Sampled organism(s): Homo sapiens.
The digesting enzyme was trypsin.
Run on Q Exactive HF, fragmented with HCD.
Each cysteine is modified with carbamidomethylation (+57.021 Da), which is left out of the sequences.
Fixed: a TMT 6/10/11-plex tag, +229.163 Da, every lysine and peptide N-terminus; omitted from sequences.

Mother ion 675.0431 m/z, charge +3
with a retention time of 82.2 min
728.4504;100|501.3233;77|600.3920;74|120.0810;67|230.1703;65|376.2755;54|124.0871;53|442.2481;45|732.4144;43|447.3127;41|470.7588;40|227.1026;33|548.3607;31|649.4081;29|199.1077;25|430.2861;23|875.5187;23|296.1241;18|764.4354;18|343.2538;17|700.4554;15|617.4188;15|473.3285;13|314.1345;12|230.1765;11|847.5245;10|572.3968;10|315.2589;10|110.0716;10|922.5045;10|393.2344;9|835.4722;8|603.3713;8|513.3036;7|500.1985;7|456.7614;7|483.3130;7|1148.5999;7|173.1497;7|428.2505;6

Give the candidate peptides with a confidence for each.
1. ISAVQFPESADTTAK [99%]

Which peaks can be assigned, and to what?
120.0810  imm(F)
199.1077  internal PE-CO
227.1026  internal PE
230.1703  whole tag
296.1241  internal PES-H2O
314.1345  internal PES
315.2589  a1
343.2538  b1
376.2755  y1
430.2861  b2
447.3127  y2
473.3285  a3
483.3130  b3-H2O
500.1985  internal PESAD
501.3233  b3
548.3607  y3
572.3968  a4
600.3920  b4
649.4081  y4
700.4554  a5
728.4504  b5
764.4354  y5
835.4722  y6
847.5245  a6
875.5187  b6
922.5045  y7
1148.5999  y9

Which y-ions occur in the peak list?
y1, y2, y3, y4, y5, y6, y7 and y9.

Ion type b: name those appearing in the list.
b1, b2, b3, b4, b5 and b6.

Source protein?
cGMP-inhibited 3',5'-cyclic phosphodiesterase 3A (PDE3A, Q14432), residues 542 to 556.

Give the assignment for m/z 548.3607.
m/z 548.3607 is due to y3, that is, the last 3 residues (TAK), charge 1+.